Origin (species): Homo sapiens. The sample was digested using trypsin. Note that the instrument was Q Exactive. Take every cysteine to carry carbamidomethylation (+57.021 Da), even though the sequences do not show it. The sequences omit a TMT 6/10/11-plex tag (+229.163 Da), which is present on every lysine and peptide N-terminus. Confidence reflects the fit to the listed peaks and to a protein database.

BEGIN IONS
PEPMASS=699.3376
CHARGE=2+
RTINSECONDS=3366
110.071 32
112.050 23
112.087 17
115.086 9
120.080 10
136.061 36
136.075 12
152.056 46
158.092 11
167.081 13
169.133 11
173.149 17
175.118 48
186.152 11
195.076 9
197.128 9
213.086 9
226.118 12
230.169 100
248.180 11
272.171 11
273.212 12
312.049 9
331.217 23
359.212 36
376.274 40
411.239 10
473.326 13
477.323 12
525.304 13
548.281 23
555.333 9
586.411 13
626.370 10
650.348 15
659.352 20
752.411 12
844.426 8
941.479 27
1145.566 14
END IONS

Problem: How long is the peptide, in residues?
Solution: Peptide length = 10 residues.

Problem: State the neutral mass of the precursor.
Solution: In daltons, 1396.661, from (m/z − 1.00728) × 2.

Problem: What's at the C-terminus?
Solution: It is arginine (R).

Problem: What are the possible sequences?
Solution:
- EPVAGS[+79.9663]PFER: 0.99

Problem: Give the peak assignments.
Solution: 230.17 = whole tag, 175.12 = y1, 359.21 = b1, 941.48 = y9-H3PO4, 331.22 = a1, 548.28 = y4, 112.09 = immonium R-NH3, 650.35 = p-H3PO4²⁺, 752.41 = b6-H3PO4, 158.09 = y1-NH3, 120.08 = immonium F, 626.37 = b4, 555.33 = b3, 844.43 = y8-H3PO4

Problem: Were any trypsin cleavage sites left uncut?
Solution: The peptide contains none.